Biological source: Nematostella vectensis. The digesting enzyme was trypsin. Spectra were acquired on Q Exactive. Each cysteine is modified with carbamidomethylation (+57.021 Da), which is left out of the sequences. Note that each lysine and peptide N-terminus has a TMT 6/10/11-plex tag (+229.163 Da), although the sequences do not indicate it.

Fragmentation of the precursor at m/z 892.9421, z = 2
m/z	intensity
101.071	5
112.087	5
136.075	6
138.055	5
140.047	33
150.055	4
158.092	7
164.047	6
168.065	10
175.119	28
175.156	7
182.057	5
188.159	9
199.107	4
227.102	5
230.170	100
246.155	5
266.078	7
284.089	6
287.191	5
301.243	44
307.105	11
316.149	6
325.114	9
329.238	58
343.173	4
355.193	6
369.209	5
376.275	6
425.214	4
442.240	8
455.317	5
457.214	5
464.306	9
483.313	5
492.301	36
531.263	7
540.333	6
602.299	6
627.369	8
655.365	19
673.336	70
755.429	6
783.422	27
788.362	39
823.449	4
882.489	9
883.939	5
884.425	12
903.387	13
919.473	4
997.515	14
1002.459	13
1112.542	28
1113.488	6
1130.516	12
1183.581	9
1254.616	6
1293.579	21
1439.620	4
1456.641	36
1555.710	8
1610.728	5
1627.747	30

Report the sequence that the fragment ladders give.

For the precursor at m/z 892.9421 in charge state 2+, the neutral mass is 1783.870 Da.

Here is the y series, read from the C-terminus and starting from water plus a proton (19.018):
y1 175.119: +156.101 = R
y2 246.155: +71.036 = A
y? 531.263: +285.108 = residues left unassigned
y? 602.299: +71.036 = A
y? 673.336: +71.037 = A
y? 788.362: +115.026 = D
y? 903.387: +115.025 = D
y? 1002.459: +99.072 = V
y? 1130.516: +128.057 = Q
y? 1293.579: +163.063 = Y
y? 1456.641: +163.062 = Y
From the final y ion to the whole peptide (MH+): 328.24 = V with the terminal +229.16

In the b series, reading runs from the N-terminus and begins at a proton (1.007):
b1 329.238: +328.231 = V with the terminal +229.16
b2 492.301: +163.063 = Y
b3 655.365: +163.064 = Y
b4 783.422: +128.057 = Q
b5 882.489: +99.067 = V
b6 997.515: +115.026 = D
b7 1112.542: +115.027 = D
b8 1183.581: +71.039 = A
b9 1254.616: +71.035 = A

Sequence with mass gaps: VYYQVDDAA<gap 285.108>AR.

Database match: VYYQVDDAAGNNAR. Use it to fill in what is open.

285.108 Da is GNN, whose residues add up to 285.107.
Calculated mass 1783.869 Da; observed 1783.870 Da.

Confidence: very strong
Interpreted peaks: y_1 (175.119) | y_2 (246.155) | y_5 (531.263) | y_6 (602.299) | y_7 (673.336) | y_8 (788.362) | y_9 (903.387) | y_10 (1002.459) | y_11 (1130.516) | y_12 (1293.579) | y_13 (1456.641) | b_1 (329.238) | b_2 (492.301) | b_3 (655.365) | b_4 (783.422) | b_5 (882.489) | b_6 (997.515) | b_7 (1112.542) | b_8 (1183.581) | b_9 (1254.616) | y_1-NH3 (158.092) | y_3-NH3 (343.173) | y_4-NH3 (457.214) | y_11-NH3 (1113.488) | y_13-NH3 (1439.620) | a_1 (301.243) | a_2 (464.306) | a_3 (627.369) | a_4 (755.429) | precursor-H2O++ (883.939) | precursor-NH3++ (884.425) | Imm-Q (101.071) | Imm-R-NH3 (112.087) | Imm-Y (136.075) | intact tag (230.170)